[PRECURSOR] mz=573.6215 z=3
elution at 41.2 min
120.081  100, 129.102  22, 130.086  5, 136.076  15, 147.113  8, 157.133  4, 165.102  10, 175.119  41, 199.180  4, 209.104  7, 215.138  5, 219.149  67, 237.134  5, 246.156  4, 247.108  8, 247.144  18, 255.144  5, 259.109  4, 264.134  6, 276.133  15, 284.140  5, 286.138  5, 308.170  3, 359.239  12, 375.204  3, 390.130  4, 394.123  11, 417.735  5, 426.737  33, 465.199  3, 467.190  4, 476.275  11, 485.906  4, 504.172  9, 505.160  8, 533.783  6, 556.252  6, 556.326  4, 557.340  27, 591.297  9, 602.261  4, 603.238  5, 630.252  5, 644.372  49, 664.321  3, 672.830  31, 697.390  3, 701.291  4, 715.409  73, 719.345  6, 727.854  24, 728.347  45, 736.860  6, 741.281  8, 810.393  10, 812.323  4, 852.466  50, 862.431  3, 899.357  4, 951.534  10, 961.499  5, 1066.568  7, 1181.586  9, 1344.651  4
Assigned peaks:
- 120.081: imm. F
- 715.409: y7
- 219.149: a2
- 852.466: y8
- 644.372: y6
- 728.347: b13-H2O++
- 175.119: y1
- 426.737: y8++
- 672.830: y12++
- 557.340: y5
- 727.854: y13-H2O++
- 247.144: b2
- 276.133: internal FQ
- 136.076: imm. Y
- 359.239: y3
- 394.123: internal YDD
- 476.275: y9++
- 951.534: y9
- 810.393: y14++
- 591.297: y11++
- 1181.586: y11
- 209.104: internal HA
- 1066.568: y10
- 736.860: y13++
- 533.783: y10++
- 417.735: y8-H2O++
- 286.138: internal SPT
- 215.138: internal TI
- 237.134: internal VH
- 246.156: y2
- 1344.651: y12
- 467.190: internal DDVH
- 308.170: internal VHA
- 375.204: b3
- 664.321: y12-NH3++
Candidates:
1. VFQYDDVHASPTIAR: 99%
Formula: C77H115N21O24 | Precursor error: +0.2 ppm | Bond coverage: 13 of 14 | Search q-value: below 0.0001 | Order not shown by the fragments: P11-T12

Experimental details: Sample source (organism): Maribacter sp. MAR_2009_72. Recorded for this sample: strain: MAR_2009_72 (DSM 29384); material: cells; medium: HaHa_100V with 0.3 g/L casamino acids; treatment: galactose; dose: 2 g/L; time: harvest at OD600 0.25. For digestion, trypsin was used. Fragment spectra were generated by HCD and measured on Q Exactive HF.